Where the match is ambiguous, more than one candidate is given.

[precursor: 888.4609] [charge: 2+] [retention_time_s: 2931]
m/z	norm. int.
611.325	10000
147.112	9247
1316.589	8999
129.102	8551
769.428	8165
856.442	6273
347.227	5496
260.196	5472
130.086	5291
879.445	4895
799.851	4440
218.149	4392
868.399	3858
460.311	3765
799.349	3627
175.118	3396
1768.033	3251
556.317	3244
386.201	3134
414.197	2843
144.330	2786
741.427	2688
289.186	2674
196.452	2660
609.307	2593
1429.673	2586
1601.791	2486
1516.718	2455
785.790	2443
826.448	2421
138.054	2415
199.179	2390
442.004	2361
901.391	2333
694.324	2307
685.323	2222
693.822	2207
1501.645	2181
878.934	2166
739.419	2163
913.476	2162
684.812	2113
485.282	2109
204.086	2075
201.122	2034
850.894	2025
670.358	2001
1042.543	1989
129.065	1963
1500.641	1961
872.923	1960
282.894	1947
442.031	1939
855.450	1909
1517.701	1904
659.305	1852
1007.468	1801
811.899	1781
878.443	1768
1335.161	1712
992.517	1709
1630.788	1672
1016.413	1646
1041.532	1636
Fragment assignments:
147.112  y1
260.196  y2
347.227  y3
460.311  y4
1007.468  y9
485.282  b5
556.317  b6
670.358  b7
769.428  b8
826.448  b9
913.476  b10
1041.532  b11
1316.589  b13
1429.673  b14
1516.718  b15
129.102  y1-H2O
130.086  y1-NH3
1601.791  y16-H2O
741.427  a8
879.445  precursor-H2O++
1042.543  b11 isotope
Proposed sequence: RAASVANVGSQC(cam)DLSLK
Posterior probability: 0.99
Mods: carbamidomethylation on C12
Monoisotopic mass: 1774.8996 Da
Mass error: +4.3 ppm
Share of listed intensity explained: 43%
Bond coverage: 11 of 16
Protein match: Filamin A (flna, A0A671TIY6)
Location: 2069-2085
Protein's organism: Sparus aurata
Precursor neutral mass: 1774.907 Da
Order not shown by the fragments: R1-V5, C12-D13

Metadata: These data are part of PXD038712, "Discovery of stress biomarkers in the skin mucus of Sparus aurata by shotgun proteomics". The specimen is from Sparus aurata. Sample details: material: skin mucus; treatment: hypoxia. Protease for the digest: trypsin. The instrument used was Q Exactive.